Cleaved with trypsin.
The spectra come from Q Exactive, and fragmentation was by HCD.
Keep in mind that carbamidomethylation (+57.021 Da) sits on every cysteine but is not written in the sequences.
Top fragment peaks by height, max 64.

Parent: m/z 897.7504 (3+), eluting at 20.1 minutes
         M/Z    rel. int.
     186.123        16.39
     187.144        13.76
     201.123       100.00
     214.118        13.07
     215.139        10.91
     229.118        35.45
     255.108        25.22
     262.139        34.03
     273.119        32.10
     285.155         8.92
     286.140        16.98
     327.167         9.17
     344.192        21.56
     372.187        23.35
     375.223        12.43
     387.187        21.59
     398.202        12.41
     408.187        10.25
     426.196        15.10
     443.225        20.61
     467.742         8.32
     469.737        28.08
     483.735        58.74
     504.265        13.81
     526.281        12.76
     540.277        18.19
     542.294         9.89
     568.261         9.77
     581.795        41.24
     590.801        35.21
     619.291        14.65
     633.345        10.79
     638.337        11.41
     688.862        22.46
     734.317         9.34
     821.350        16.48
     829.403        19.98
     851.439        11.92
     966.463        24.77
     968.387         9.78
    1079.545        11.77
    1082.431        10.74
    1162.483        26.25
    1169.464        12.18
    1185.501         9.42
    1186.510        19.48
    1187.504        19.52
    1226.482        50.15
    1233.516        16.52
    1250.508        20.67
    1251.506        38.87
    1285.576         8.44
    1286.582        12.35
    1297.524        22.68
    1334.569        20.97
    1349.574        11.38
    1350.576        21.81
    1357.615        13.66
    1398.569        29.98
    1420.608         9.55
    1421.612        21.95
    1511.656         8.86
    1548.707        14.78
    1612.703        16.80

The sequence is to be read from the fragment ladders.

The neutral mass of the precursor (m/z 897.7504, 3+) is 2690.229 Da.

For the y series, read from the C-terminus and start from water plus a proton (19.018):
y2 262.139: +243.121 = a gap that may be D + K, or R + S (this step gives no order)
y3 375.223: +113.084 = L/I
y4 504.265: +129.042 = E
y5 619.291: +115.026 = D
y6 734.317: +115.026 = D
y7 821.350: +87.033 = S
y8 968.387: +147.037 = M(+15.99)
y9 1082.431: +114.044 = N
y10 1169.464: +87.033 = S
y11 1226.482: +57.018 = G
y12 1297.524: +71.042 = A
y13 1398.569: +101.045 = T
y14 1511.656: +113.087 = L/I
y15 1612.703: +101.047 = T
Mass difference, last y ion to MH+: 1078.53 = an unassigned stretch

From the N-terminus, the b series, with one proton (1.007) as its origin:
b2 229.118: +228.111 = a gap that may be D + L/I, or E + V, or M + P (this step gives no order)
b3 286.140: +57.022 = G
b4 387.187: +101.047 = T
b? 829.403: +442.216 = an unassigned stretch
b? 966.463: +137.060 = H
b? 1079.545: +113.082 = L/I

Result: [228.111 Da]GT[442.216 Da]HLTLTAGSNM[+15.9949]SDDEL[243.121 Da], incomplete where a mass is shown. Each L may be isoleucine.

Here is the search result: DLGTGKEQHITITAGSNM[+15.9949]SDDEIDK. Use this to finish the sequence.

DL accounts for the 228.111 gap (calc. 228.111).
GKEQ accounts for the 442.216 gap (calc. 442.218).
DK accounts for the 243.121 gap (calc. 243.122).
Peptide mass: 2690.234 Da (calculated).

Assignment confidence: 99%
What each peak is:
262.139 → y2
375.223 → y3
504.265 → y4
619.291 → y5
734.317 → y6
821.350 → y7
968.387 → y8
1082.431 → y9
1169.464 → y10
1226.482 → y11
1297.524 → y12
1398.569 → y13
1511.656 → y14
1612.703 → y15
229.118 → b2
286.140 → b3
387.187 → b4
829.403 → b8
966.463 → b9
483.735 → b9^2
1079.545 → b10
540.277 → b10^2
590.801 → b11^2
1162.483 → y11-CH4SO
1233.516 → y12-CH4SO
1334.569 → y13-CH4SO
1548.707 → y15-CH4SO
426.196 → b5-H2O
581.795 → b11-H2O^2
638.337 → b12-H2O^2
688.862 → b13-H2O^2
201.123 → a2
186.123 → int. GK
187.144 → int. IT-CO
215.139 → int. IT
344.192 → int. GTGK
443.225 → int. GKEQ